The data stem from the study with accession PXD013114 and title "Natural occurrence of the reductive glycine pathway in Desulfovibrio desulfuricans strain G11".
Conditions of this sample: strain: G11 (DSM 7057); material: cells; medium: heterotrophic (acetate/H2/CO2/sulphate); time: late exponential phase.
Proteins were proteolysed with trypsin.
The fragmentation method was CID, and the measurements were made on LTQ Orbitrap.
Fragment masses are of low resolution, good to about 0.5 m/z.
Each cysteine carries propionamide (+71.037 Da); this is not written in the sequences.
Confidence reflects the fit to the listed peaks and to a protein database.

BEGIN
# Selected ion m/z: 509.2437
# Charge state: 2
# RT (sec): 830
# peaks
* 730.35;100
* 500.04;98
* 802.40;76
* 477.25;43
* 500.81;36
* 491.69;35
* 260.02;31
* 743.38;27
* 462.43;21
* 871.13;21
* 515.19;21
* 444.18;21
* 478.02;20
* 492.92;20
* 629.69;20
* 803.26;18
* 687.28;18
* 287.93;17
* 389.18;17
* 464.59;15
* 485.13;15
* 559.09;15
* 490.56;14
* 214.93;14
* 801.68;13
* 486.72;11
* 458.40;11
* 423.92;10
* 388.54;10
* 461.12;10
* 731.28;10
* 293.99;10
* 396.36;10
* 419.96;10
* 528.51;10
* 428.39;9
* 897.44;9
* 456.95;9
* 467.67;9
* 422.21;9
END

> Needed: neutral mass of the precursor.
1016.473 Da, calculated as (m/z − 1.00728) × 2.

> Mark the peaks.
y5 (515.19); y7 +TN (730.35); y8++ +I (422.21); b2 +CI (287.93); b3 +T (389.18); b4-H2O (485.13); a2 (260.02); precursor-H2O++ (500.04); y7 isotope (731.28)

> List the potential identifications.
CITNPEGGR, probability 0.95

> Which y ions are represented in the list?
y5, y7 and y8.

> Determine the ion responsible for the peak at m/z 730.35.
m/z 730.35: y7, the last 7 residues (TNPEGGR), charge 1+.

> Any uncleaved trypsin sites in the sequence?
Missed sites: 0.